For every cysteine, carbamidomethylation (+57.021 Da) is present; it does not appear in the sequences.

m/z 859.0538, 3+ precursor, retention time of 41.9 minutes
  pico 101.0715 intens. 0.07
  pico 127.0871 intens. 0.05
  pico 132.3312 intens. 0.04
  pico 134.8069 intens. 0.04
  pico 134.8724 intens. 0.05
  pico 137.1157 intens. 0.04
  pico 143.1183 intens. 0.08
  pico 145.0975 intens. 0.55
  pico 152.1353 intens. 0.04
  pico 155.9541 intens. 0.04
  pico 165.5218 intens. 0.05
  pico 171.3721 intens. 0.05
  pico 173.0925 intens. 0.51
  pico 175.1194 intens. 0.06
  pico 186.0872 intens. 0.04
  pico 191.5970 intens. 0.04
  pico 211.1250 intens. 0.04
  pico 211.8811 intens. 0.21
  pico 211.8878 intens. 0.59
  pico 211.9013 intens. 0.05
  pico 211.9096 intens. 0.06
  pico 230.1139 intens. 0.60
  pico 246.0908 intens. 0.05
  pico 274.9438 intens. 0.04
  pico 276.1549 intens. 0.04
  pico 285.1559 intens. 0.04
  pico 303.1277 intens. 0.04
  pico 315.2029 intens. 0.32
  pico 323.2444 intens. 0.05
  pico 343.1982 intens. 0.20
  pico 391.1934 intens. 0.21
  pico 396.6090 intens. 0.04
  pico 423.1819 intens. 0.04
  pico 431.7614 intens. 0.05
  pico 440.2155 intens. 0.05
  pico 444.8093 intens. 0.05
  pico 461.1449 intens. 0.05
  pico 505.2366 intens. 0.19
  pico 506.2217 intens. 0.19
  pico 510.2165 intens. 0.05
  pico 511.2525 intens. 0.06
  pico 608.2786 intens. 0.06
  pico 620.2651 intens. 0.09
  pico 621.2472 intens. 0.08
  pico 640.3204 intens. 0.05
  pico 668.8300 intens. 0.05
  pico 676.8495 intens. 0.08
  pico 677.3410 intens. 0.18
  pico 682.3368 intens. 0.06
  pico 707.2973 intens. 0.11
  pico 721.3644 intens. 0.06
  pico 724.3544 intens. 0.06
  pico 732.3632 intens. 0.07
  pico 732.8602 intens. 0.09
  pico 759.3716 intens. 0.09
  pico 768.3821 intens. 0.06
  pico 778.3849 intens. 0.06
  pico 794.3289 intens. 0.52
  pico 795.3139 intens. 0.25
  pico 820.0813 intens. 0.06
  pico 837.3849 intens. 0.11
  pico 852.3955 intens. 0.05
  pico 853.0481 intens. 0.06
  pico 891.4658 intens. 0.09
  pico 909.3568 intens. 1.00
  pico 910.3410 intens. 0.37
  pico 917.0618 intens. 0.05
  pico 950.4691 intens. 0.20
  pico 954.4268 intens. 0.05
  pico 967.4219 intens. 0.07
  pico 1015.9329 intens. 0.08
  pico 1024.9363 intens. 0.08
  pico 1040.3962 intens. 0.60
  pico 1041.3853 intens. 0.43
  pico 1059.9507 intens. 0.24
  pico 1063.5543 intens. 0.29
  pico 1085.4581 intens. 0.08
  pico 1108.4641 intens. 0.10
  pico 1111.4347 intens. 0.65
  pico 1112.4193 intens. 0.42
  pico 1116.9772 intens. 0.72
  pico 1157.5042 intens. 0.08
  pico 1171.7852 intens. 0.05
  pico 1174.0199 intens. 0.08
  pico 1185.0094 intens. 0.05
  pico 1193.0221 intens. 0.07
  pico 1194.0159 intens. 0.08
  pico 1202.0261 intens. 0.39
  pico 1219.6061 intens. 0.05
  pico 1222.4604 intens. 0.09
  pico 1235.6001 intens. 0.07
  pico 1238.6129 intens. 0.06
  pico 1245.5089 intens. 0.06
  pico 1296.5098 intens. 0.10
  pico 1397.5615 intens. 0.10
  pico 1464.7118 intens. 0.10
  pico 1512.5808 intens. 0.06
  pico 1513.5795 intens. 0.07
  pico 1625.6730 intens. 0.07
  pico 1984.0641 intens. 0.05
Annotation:
175.12 → y1
391.19 → y3
505.24 → y4
620.27 → y5
707.30 → y6
794.33 → y7
909.36 → y8
1040.40 → y9
1111.43 → y10
1296.51 → y12
1397.56 → y13
1512.58 → y14
1625.67 → y15
1059.95 → y20^2+
1116.98 → y21^2+
1202.03 → y23^2+
173.09 → b2
230.11 → b3
343.20 → b4
837.38 → b9
950.47 → b10
1063.55 → b11
640.32 → b13^2+
668.83 → b14^2+
1464.71 → b15
732.86 → b15^2+
768.38 → b16^2+
1222.46 → y11-NH3
1108.46 → y21-NH3^2+
1193.02 → y23-H2O^2+
440.22 → b5-NH3
511.25 → b6-NH3
759.37 → b16-H2O^2+
145.10 → a2
315.20 → a4
853.05 → prec-H2O^3+
186.09 → internal NA
285.16 → internal GIN
101.07 → immonium Q
1513.58 → y14 isotope
Rank 1: TAGINADGHLIN(deam)TGQAMDSSDNSER
Confidence: high
Precursor mass error: +5.6 ppm; Share of listed intensity explained: 62%; Bond coverage: 19 of 24; Source protein: Transcription factor Sp3 (SP3, Q02447); Position in protein: 287-311; Precursor neutral mass: 2574.140 Da; Residues the ladder does not order: T1-A2, A6-H9, S23-E24

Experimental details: Sampled organism(s): Homo sapiens. Conditions of this sample: strain: U2OS; material: cells; method: Q Exactive HF; fraction: F1. Acquired with HCD fragmentation.